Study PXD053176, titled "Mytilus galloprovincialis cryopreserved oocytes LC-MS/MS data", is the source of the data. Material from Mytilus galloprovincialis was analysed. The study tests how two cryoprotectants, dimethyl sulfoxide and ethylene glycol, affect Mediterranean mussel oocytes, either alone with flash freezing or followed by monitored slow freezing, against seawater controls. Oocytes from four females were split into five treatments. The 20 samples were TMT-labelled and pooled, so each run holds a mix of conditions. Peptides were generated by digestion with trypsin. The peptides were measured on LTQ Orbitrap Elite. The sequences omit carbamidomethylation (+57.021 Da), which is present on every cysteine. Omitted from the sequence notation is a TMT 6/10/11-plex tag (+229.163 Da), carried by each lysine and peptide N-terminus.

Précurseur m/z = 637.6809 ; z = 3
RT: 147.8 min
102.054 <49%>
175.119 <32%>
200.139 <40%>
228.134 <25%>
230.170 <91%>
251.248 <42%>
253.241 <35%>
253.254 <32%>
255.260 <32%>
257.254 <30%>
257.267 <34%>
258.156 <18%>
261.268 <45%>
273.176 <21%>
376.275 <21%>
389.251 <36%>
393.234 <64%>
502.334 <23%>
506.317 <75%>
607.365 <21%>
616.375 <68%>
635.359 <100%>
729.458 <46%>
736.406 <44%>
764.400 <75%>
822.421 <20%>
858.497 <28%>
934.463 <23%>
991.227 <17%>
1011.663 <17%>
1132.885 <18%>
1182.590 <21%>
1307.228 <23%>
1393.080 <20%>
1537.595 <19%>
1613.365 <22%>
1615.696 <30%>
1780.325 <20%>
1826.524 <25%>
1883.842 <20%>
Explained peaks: 102.054 = imm. E; 175.119 = y1; 200.139 = LN-CO internal; 228.134 = LN internal; 230.170 = whole tag; 258.156 = y2-H2O; 389.251 = y3; 393.234 = b1; 502.334 = y4; 506.317 = b2; 607.365 = a3; 616.375 = y5; 635.359 = b3; 729.458 = y6; 736.406 = a4; 764.400 = b4; 858.497 = y7; 934.463 = b6-H2O
Peptide matches:
  YIEETSTELNLLTR - secure, 99%
Elemental formula: C81[13C]4H140N19[15N]O29
Theoretical neutral mass: 1910.0200 Da
Mass error: +0.5 ppm
Intensity explained: 60%
Backbone bonds with an ion: 10 of 13
From protein: Choline transporter-like protein (MGAL_10B072569, A0A8B6BWI3)
Protein positions: 65-78
Organism: Mytilus galloprovincialis
Measured neutral mass: 1910.021 Da
Order not fixed by the main ion series: T5-T7, L12-T13